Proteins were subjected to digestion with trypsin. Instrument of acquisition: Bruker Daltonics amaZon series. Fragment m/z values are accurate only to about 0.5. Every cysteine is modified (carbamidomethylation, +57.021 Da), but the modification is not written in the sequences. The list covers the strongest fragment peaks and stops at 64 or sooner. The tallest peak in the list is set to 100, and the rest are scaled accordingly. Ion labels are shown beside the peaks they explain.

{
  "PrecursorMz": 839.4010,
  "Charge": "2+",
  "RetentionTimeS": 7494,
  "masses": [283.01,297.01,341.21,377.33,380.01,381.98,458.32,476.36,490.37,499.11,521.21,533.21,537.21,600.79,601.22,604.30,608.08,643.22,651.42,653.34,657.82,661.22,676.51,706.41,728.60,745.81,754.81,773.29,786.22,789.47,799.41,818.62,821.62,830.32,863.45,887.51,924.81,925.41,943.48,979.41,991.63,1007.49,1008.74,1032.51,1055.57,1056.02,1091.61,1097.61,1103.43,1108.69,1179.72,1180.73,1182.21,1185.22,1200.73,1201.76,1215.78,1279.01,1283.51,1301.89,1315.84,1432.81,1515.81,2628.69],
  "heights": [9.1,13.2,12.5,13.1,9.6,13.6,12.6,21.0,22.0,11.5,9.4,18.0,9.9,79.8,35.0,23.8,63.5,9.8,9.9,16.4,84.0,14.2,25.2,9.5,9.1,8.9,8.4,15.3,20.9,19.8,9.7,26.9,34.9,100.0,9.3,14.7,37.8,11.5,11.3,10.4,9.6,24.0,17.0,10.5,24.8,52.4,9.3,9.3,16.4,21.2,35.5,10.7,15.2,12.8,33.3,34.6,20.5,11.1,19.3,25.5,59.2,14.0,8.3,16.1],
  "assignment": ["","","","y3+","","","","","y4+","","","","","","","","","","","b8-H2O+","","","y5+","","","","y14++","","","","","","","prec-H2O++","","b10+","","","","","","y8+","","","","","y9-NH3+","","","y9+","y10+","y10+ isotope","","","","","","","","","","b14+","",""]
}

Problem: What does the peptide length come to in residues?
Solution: Its length is 16 residues.

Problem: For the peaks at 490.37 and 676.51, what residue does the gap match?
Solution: gap=186.14; residue=tryptophan (W); residue mass=186.08

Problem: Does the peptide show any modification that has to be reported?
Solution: Nope.

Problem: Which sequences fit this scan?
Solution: LGDGGVATDTDWIMVK [firm]